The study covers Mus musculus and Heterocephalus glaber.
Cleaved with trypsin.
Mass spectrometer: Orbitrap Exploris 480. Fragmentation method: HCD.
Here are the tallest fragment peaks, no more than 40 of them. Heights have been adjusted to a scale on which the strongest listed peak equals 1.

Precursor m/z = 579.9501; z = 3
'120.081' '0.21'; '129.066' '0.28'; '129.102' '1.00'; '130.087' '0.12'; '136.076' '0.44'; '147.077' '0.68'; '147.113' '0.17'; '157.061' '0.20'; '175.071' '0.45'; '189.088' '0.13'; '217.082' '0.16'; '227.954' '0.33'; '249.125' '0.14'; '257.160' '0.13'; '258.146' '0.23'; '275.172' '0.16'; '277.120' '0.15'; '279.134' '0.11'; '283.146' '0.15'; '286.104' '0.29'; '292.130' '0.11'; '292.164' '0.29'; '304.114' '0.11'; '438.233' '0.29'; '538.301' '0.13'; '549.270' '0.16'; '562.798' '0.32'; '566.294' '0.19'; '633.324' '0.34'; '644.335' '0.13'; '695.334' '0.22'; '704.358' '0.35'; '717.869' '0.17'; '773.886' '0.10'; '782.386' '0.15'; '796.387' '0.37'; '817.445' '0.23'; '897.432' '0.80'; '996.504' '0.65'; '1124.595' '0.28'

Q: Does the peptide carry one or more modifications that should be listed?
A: No, none to report.

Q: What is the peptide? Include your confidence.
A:
1) SSEFYKVTTEQYQK (0.99)

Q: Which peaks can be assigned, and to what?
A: 147.113 = y1 +K | 275.172 = y2 +Q | 438.233 = y3 +Y | 566.294 = y4 +Q | 695.334 = y5 +E | 796.387 = y6 +T | 897.432 = y7 +T | 996.504 = y8 +V | 1124.595 = y9 +K | 562.798 = y9++ | 644.335 = y10++ +Y | 717.869 = y11++ +F | 782.386 = y12++ +E | 175.071 = b2 +SS | 304.114 = b3 +E | 129.102 = y1-H2O | 130.087 = y1-NH3 | 257.160 = y2-H2O | 258.146 = y2-NH3 | 549.270 = y4-NH3 | 773.886 = y12-NH3++ | 157.061 = b2-H2O | 286.104 = b3-H2O | 147.077 = a2 | 189.088 = int SE-CO | 217.082 = int SE | 249.125 = int EF-CO | 277.120 = int EF | 292.130 = int QY | 292.164 = int YK | 538.301 = int FYKV | 120.081 = imm. F | 136.076 = imm. Y